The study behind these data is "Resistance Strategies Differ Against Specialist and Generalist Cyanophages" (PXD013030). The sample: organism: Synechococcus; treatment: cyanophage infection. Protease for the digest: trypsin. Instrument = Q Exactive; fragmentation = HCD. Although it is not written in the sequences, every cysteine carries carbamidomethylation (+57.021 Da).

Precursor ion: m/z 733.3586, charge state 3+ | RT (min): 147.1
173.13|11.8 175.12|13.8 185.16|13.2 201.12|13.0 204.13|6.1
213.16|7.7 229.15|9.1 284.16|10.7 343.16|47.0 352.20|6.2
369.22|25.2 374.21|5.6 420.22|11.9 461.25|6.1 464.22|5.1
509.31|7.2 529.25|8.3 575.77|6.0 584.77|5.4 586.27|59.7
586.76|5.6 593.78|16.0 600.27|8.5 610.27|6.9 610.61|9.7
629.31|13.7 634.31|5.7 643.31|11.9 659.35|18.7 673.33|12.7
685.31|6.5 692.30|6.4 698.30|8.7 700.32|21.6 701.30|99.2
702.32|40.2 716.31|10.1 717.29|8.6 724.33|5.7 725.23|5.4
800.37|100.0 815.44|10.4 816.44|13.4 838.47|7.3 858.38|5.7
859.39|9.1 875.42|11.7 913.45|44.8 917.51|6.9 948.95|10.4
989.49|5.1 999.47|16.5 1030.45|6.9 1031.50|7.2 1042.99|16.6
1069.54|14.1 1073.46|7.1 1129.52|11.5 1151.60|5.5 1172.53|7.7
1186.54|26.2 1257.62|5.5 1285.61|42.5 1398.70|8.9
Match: ISTFGESHGGGVGVIVDGCPPR
Reliability: firm
Modified residues: only the fixed ones | Formula: C94H148N28O31S | Calculated mass: 2197.0586 Da | Error: -2.1 ppm | Bonds covered: 15 of 21 | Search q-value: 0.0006 | Order taken from the database: G5-H8
Ions assigned: 800.37: y(7); 701.30: y(6); 586.27: y(5); 913.45: y(8); 1285.61: b(14); 1186.54: b(13); 369.22: y(3); 1042.99: y(21)(2+); 999.47: y(20)(2+); 593.78: b(13)(2+); 1069.54: y(10); 175.12: y(1); 185.16: internal VI-28; 201.12: b(2); 643.31: b(14)(2+); 173.13: a(2); 875.42: y(18)(2+); 1129.52: b(12); 284.16: b(3)-18; 948.95: y(19)(2+); 859.39: b(8); 1398.70: b(15); 529.25: y(4); 213.16: internal VI; 1030.45: b(11); 352.20: y(3)-17; 634.31: b(14)-18(2+); 1257.62: a(14); 584.77: b(13)-18(2+)